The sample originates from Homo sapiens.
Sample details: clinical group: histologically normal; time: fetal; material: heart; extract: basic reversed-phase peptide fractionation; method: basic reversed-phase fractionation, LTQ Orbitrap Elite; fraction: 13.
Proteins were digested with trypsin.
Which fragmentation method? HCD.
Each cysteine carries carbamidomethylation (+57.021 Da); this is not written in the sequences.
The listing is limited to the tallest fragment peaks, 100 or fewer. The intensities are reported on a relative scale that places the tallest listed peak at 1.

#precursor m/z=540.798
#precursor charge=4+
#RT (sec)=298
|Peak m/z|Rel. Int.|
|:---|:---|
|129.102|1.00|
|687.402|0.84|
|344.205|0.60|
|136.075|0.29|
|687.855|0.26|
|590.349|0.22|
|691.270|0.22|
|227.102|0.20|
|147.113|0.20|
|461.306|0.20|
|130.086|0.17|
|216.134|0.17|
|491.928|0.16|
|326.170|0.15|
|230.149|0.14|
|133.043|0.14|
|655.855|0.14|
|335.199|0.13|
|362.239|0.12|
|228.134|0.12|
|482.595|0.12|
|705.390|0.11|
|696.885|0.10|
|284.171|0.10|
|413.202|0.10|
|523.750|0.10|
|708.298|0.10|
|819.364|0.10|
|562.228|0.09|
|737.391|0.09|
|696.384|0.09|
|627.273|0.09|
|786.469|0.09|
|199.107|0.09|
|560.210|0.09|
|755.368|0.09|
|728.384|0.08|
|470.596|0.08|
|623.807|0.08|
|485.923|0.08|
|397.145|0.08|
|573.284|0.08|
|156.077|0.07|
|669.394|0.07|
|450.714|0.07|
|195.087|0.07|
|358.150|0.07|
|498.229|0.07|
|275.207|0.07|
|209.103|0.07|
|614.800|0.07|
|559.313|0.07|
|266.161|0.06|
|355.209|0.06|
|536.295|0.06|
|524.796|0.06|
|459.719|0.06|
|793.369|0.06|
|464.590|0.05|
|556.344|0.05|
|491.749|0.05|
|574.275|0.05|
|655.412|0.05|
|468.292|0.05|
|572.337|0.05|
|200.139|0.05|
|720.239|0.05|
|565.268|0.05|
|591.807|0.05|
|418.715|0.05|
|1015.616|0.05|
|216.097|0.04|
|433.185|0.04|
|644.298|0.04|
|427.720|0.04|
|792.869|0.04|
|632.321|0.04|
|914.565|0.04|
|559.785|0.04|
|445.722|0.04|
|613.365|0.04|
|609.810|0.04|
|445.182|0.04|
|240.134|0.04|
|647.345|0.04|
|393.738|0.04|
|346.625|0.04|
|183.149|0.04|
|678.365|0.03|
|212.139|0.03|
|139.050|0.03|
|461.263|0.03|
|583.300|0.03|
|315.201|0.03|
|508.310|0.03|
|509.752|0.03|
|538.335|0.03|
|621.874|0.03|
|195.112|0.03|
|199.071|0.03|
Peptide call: RM[Oxidation]EEEKVQVTKVPEVSKK (high)
Modifications: oxidation on M2; Formula: C92H162N26O31S; Backbone bonds with an ion: 15 of 17; Organism: Homo sapiens; Neutral mass: 2159.163 Da
Fragment matches: 147.113 (y1), 275.207 (y2), 362.239 (y3), 461.306 (y4), 590.349 (y5), 687.402 (y6), 344.205 (y6++), 786.469 (y7), 393.738 (y7++), 914.565 (y8), 1015.616 (y9), 508.310 (y9++), 621.874 (y11++), 433.185 (b3), 562.228 (b4), 691.270 (b5), 819.364 (b6), 459.719 (b7++), 523.750 (b8++), 573.284 (b9++), 623.807 (b10++), 687.855 (b11++), 737.391 (b12++), 491.928 (b12+++), 129.102 (y1-H2O), 130.086 (y1-NH3), 572.337 (y5-H2O), 669.394 (y6-H2O), 335.199 (y6-H2O++), 613.365 (y11-NH3++), 498.229 (b4-CH4SO), 627.273 (b5-CH4SO), 755.368 (b6-CH4SO), 450.714 (b7-H2O++), 614.800 (b10-H2O++), 728.384 (b12-H2O++), 524.796 (parent-CH4SO++++), 536.295 (parent-H2O++++), 199.107 (PE-CO internal), 200.139 (VQ-CO internal), 212.139 (TK-H2O internal), 216.134 (SK internal), 227.102 (PE internal), 228.134 (VQ internal), 230.149 (TK internal), 315.201 (VSK internal), 326.170 (VPE internal), 413.202 (PEVS internal)